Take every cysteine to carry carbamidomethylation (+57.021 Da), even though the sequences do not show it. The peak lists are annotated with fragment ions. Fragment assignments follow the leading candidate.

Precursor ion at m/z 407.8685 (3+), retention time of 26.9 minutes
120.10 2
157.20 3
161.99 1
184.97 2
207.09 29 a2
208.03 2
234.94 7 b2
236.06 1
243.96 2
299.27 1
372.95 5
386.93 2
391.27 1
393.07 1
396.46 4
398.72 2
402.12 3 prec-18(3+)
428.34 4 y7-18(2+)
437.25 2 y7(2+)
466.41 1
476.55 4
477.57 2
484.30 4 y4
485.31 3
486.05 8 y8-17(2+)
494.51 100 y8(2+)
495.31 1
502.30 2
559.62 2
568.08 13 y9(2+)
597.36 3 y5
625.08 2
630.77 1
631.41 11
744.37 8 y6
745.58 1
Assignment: SFNEFIEHAK
Probability correct: 0.99
Mods: none | Chemical formula: C56H80N14O17 | Monoisotopic mass: 1220.5826 Da | Precursor mass error: +0.9 ppm | Species: Acetobacterium wieringae | Measured neutral mass: 1220.584 Da | Stretches of unproven order: E7-K10

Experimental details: Organisms in this study: Acetobacterium wieringae and Anaerotignum neopropionicum DSM 3847. Sample conditions: strain: Acetobacterium wieringae strain JM + Anaerotignum neopropionicum DSM 3847; material: cell pellet; treatment: carbon monoxide with 20 mM acetate; medium: basal medium with 1 mM formate, 0.1 g/L yeast extract, 20 mM acetate, CO/N2/CO2 (50:30:20) headspace; time: day 15; extract: SDS lysate, in-gel trypsin digest; fraction: gel slice 2. The digesting enzyme was trypsin. The measurements used LTQ Orbitrap as the mass spectrometer and CID for fragmentation. Expect fragment mass errors of up to 0.5 m/z.